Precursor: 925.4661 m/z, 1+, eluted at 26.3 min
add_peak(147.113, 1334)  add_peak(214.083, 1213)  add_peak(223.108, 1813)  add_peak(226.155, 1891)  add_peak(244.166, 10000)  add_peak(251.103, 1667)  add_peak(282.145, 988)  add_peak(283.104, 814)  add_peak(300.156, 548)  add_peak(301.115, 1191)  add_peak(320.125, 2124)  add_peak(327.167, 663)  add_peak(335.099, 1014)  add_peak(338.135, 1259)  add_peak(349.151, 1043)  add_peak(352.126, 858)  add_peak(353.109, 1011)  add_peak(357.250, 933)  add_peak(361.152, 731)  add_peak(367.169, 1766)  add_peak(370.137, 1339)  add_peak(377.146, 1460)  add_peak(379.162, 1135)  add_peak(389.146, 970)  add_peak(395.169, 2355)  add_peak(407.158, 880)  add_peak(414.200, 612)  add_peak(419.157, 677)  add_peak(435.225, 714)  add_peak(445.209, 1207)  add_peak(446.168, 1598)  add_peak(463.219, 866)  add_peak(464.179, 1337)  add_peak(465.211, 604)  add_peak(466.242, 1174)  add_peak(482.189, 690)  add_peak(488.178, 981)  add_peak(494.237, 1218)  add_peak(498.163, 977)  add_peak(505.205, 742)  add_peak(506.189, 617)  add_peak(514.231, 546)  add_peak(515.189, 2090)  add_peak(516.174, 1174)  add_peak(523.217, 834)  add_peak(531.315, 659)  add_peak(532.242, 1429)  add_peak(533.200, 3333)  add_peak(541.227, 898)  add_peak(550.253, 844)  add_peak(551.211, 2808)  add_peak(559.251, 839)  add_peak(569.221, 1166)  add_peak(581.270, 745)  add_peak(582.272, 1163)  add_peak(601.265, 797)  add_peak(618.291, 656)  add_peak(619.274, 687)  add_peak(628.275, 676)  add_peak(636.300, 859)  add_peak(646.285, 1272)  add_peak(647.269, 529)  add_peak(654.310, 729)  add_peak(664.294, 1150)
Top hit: GSSYSSIPK
Estimated confidence: 0.99
Molecular formula: C40H64N10O15
Monoisotopic mass: 924.4553 Da
Share of listed intensity explained: 34%
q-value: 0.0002
Species: Homo sapiens
Order taken from the database: G1-Y4
Annotation:
  244.166 y2
  551.211 b6-H2O
  320.125 int. SSY-H2O
  226.155 y2-H2O
  377.146 b4-H2O
  464.179 b5-H2O
  147.113 y1
  338.135 int. SSY
  569.221 b6
  664.294 b7-H2O
  357.250 y3
  541.227 a6
  482.189 b5
  531.315 y5

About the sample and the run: This one is from Homo sapiens. Enzyme: none (no digestion step). Recorded on Orbitrap Fusion.